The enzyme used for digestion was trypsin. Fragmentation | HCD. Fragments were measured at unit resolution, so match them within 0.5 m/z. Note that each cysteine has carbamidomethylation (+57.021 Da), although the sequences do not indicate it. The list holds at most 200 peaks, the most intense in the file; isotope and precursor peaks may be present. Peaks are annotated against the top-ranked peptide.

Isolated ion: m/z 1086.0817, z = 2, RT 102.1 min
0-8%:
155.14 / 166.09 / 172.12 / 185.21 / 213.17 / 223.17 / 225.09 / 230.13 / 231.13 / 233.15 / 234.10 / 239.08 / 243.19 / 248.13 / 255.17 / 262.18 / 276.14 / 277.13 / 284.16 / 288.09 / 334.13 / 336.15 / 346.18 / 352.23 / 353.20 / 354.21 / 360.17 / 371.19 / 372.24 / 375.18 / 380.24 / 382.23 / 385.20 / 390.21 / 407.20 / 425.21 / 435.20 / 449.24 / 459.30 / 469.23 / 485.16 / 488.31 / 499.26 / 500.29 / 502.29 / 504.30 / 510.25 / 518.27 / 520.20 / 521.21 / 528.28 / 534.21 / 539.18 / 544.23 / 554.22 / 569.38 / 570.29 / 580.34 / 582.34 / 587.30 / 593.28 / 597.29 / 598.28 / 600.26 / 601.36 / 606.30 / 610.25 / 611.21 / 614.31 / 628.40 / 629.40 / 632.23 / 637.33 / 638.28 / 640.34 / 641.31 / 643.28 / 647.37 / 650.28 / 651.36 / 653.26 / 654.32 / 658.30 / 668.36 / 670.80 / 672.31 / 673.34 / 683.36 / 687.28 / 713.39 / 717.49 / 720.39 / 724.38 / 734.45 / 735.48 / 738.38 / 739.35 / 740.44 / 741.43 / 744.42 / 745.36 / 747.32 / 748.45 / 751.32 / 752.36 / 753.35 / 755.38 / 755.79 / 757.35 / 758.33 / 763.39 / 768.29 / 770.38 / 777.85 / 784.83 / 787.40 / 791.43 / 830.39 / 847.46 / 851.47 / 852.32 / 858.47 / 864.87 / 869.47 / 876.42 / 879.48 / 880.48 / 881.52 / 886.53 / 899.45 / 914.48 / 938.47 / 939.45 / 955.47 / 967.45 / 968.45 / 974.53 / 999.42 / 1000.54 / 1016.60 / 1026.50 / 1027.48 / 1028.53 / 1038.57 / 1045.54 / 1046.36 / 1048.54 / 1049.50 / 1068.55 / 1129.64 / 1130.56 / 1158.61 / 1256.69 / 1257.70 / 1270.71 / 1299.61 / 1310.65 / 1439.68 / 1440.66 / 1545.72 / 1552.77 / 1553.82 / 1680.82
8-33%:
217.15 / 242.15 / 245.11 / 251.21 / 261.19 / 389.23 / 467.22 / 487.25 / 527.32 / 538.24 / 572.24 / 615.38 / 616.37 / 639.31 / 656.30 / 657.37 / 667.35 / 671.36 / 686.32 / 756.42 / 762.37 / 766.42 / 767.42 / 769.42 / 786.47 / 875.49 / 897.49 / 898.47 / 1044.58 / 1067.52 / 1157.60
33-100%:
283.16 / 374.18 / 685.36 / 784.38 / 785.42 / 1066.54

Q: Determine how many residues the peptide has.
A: Number of residues: 19.

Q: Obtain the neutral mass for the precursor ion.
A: With 1.00728 as the proton mass, (m/z − 1.00728) × 2 = 2170.149 Da.

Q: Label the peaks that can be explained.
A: 213.17 is y_2-H2O; 223.17 is a_2; 231.13 is y_2; 233.15 is b_2-H2O; 251.21 is b_2; 352.23 is b_3; 449.24 is b_4-H2O; 467.22 is b_4; 510.25 is a_5; 538.24 is b_5; 539.18 is b_5 isotope; 601.36 is y_5-H2O; 667.35 is b_6-H2O; 668.36 is b_6-H2O isotope; 685.36 is b_6; 686.32 is b_6 isotope; 756.42 is a_7; 766.42 is b_7-H2O; 767.42 is b_7-H2O isotope; 784.38 is b_7; 938.47 is b_9; 939.45 is b_9 isotope; 1048.54 is b_10-H2O; 1066.54 is b_10; 1067.52 is b_10 isotope; 1310.65 is b_12; 1439.68 is b_13; 1440.66 is b_13 isotope; 1552.77 is b_14; 1553.82 is b_14 isotope; 1680.82 is b_15

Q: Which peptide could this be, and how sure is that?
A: LHTDAFVPGQPFELQFLVL, very high

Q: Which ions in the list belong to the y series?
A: y2.

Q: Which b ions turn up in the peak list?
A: b2, b3, b4, b5, b6, b7, b9, b10, b12, b13, b14 and b15.